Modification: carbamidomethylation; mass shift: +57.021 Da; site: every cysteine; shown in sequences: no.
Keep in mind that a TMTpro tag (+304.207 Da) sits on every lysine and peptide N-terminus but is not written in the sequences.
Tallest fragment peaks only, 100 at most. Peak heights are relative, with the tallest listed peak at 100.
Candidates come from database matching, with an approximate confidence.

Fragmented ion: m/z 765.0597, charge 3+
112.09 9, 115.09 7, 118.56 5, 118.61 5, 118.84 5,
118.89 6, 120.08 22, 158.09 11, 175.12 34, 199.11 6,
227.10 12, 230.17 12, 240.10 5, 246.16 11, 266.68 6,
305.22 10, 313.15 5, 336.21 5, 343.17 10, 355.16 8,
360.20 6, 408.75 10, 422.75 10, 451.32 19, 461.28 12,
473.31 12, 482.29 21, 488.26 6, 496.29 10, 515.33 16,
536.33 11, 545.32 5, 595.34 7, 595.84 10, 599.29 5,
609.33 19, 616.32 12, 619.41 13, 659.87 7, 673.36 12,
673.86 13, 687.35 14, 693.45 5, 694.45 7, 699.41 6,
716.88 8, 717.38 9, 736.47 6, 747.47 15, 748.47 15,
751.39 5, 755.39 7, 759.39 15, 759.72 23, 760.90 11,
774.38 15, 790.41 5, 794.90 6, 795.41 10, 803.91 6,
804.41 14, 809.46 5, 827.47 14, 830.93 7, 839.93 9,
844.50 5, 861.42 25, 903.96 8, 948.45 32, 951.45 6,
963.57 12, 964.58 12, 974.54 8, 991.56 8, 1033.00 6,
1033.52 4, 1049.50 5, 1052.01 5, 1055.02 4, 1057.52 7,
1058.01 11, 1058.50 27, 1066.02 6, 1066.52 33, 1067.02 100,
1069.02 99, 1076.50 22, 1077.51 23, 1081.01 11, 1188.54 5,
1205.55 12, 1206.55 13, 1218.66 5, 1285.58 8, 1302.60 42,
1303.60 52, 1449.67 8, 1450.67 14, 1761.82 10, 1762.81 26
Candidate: ARPSQFPEQSSSAQQNAR
Assignment confidence: very strong
PTMs: only the fixed ones
Monoisotopic mass: 2292.1532 Da
Bond coverage: 14 of 17
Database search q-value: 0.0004
Protein match: Isoform 2 of Kinesin-like protein KIF2A (KIF2A, O00139-2)
Position in protein: 91-108
Protein's organism: Homo sapiens
Neutral mass: 2292.157 Da
Residues the ladder does not order: A1-R2, P3-Q5
Assignments: 112.09 is imm(R-NH3) | 120.08 is imm(F) | 158.09 is y1-NH3+ | 175.12 is y1+ | 246.16 is y2+ | 266.68 is b2++ | 305.22 is intact tag | 313.15 is internal PSQ | 343.17 is y3-NH3+ | 355.16 is internal PEQ | 360.20 is y3+ | 422.75 is b5++ | 488.26 is y4+ | 496.29 is b6++ | 515.33 is b2-NH3+ | 599.29 is y5-NH3+ | 609.33 is b8++ | 616.32 is y5+ | 673.36 is b9++ | 673.86 is b9++ isotope | 687.35 is y6+ | 699.41 is b4-NH3+ | 716.88 is b10++ | 717.38 is b10++ isotope | 751.39 is b11-H2O++ | 759.39 is precursor-NH3+++ | 759.72 is precursor-NH3+++ isotope | 774.38 is y7+ | 794.90 is b12-H2O++ | 795.41 is b12-H2O++ isotope | 803.91 is b12++ | 827.47 is b5-NH3+ | 844.50 is b5+ | 861.42 is y8+ | 948.45 is y9+ | 963.57 is a6+ | 964.58 is a6+ isotope | 974.54 is b6-NH3+ | 991.56 is b6+ | 1058.50 is y10-H2O+ | 1076.50 is y10+ | 1077.51 is y10+ isotope | 1205.55 is y11+ | 1206.55 is y11+ isotope | 1285.58 is y12-NH3+ | 1302.60 is y12+ | 1303.60 is y12+ isotope | 1449.67 is y13+ | 1450.67 is y13+ isotope | 1761.82 is y16+

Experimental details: Sample species: Homo sapiens. Digest: trypsin. The technique used to fragment the peptides was HCD.